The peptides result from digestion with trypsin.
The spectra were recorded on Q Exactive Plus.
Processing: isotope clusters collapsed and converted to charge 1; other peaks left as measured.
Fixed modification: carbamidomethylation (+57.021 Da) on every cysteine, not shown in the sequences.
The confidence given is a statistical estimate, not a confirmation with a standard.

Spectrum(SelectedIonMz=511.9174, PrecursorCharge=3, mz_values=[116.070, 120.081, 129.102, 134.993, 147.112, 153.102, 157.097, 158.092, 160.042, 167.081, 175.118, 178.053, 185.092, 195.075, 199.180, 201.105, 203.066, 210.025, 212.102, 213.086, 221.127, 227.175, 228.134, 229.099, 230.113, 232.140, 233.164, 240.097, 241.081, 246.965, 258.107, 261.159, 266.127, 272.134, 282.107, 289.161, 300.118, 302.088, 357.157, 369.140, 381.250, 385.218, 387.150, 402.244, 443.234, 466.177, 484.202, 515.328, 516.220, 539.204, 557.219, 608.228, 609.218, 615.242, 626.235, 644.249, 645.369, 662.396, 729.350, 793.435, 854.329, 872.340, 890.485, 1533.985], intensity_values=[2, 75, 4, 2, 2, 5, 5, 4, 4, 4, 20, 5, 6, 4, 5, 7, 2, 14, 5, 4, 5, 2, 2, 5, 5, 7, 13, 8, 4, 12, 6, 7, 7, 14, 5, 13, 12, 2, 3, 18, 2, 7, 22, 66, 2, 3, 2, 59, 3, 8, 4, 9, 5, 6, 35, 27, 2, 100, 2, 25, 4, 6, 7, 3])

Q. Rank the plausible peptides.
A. QEPSDSPMFIINR (confidence 99%)

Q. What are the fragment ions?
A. [(175.118, "y1"), (289.161, "y2"), (402.244, "y3"), (515.328, "y4"), (662.396, "y5"), (793.435, "y6"), (890.485, "y7"), (258.107, "b2"), (557.219, "b5"), (644.249, "b6"), (872.340, "b8"), (158.092, "y1-NH3"), (272.134, "y2-NH3"), (385.218, "y3-NH3"), (645.369, "y5-NH3"), (240.097, "b2-H2O"), (241.081, "b2-NH3"), (539.204, "b5-H2O"), (626.235, "b6-H2O"), (854.329, "b8-H2O"), (230.113, "a2"), (157.097, "internal PS-CO"), (167.081, "internal PS-H2O"), (185.092, "internal PS"), (199.180, "internal II-CO"), (201.105, "internal PM-CO"), (203.066, "internal SD"), (227.175, "internal II"), (228.134, "internal IN"), (229.099, "internal PM"), (233.164, "internal FI-CO"), (261.159, "internal FI"), (282.107, "internal PSD-H2O"), (300.118, "internal PSD"), (387.150, "internal PSDS"), (484.202, "internal PSDSP"), (615.242, "internal PSDSPM"), (120.081, "imm. F")]

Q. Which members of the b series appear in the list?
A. b2, b5, b6 and b8.